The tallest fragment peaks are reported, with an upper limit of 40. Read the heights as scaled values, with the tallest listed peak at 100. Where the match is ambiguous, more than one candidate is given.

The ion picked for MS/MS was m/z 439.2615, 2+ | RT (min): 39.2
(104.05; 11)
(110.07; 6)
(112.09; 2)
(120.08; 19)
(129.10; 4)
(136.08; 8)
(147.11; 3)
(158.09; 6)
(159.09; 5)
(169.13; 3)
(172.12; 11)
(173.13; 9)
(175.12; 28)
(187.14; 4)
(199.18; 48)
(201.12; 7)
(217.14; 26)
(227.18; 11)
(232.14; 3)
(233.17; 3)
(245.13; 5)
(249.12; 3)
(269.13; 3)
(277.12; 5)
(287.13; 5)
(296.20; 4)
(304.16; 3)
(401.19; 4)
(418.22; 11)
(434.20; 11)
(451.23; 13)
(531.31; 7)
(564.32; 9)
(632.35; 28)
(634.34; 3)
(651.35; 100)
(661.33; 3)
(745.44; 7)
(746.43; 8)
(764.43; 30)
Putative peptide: ILSIFER
Estimated probability: 0.99
Modifications: none
Chemical formula: C41H68N10O11
Calculated mass: 876.5069 Da
Intensity explained: 67%
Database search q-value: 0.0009
Measured neutral mass: 876.508 Da
Fragment matches:
651.35  y5
199.18  a2
764.43  y6
175.12  y1
120.08  imm. F
451.23  y3
227.18  b2
434.20  y3-NH3
564.32  y4
173.13  int LS-CO
746.43  y6-H2O
201.12  int LS
158.09  y1-NH3
277.12  int FE
287.13  y2-NH3
296.20  b3-H2O
249.12  int FE-CO
304.16  y2
112.09  imm. R-NH3

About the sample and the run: The digestion used trypsin. What were the spectra measured on? Q Exactive.